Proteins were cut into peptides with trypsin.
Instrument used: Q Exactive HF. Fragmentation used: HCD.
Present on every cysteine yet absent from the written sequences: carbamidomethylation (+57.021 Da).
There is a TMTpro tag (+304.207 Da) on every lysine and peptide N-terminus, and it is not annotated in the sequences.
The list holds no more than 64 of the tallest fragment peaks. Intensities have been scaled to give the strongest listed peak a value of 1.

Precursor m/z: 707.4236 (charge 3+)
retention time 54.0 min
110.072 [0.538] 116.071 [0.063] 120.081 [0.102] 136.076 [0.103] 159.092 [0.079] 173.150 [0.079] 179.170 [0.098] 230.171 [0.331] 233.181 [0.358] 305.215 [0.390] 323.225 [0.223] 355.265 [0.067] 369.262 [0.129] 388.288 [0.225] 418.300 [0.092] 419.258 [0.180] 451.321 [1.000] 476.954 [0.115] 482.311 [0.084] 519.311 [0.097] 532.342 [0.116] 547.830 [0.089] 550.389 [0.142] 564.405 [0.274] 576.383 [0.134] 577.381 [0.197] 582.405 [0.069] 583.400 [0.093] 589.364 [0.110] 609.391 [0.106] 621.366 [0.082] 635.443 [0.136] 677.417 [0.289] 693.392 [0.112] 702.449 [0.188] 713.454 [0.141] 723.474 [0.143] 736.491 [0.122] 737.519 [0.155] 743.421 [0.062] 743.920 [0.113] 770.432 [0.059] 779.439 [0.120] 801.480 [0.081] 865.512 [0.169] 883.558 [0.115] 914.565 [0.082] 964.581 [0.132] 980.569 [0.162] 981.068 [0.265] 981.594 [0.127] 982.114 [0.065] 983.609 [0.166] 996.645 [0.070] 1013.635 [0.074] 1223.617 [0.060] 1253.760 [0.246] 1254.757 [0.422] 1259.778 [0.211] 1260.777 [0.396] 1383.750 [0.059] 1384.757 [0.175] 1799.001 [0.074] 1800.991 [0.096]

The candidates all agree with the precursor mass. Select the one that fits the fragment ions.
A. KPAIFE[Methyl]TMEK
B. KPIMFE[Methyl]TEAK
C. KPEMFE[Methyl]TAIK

Best fit: C

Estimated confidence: strong
Peak assignments: imm. F at 120.081, tag ion at 305.215, b1²⁺ at 369.262, y1 at 451.321, b3²⁺ at 482.311, b4²⁺ at 547.830, y2 at 564.405, b5²⁺ at 621.366, y3 at 635.443, y4 at 736.491, b1 at 737.519, b7²⁺ at 743.421, y9 at 1383.750